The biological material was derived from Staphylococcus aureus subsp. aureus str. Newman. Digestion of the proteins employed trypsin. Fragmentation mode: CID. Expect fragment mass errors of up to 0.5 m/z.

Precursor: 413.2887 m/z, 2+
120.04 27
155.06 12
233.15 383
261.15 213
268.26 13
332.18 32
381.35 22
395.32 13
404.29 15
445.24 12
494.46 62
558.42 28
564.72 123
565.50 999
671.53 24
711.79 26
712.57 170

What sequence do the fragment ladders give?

Neutral mass 824.563 Da (precursor m/z 413.2887, 2+).

y ions, from the C-terminus, starting at water plus a proton (19.018):
y ion 268.26: +249.24 = a stretch that the mass alone does not identify
y ion 381.35: +113.09 = L/I
y ion 494.46: +113.11 = L/I
y ion 565.50: +71.04 = A
y ion 712.57: +147.07 = F
Last y -> MH+ (whole peptide): 113.00 = L/I

Start at 1.007 (a proton) and follow the b series from the N-terminus:
b2 261.15: +260.14 = a gap that fits E + M, or F + L/I, or L/I + M(+15.99), or P + Y (order open)
b3 332.18: +71.03 = A
b4 445.24: +113.06 = L/I
b5 558.42: +113.18 = L/I
b6 671.53: +113.11 = L/I
Remainder from the last b ion to MH+ minus water: 136.03 = a stretch that the mass alone does not identify

From these steps alone: LFALLL[gap 136.03]. L is written for L/I.

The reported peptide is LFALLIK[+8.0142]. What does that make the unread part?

136.03 Da is K[+8.0142], whose residues add up to 136.109.
Its calculated mass is 824.562 Da, and the precursor gives 824.563.

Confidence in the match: very high
Peak annotations:
268.26,y2
381.35,y3
494.46,y4
565.50,y5
712.57,y6
261.15,b2
332.18,b3
445.24,b4
558.42,b5
671.53,b6
233.15,a2
120.04,immonium F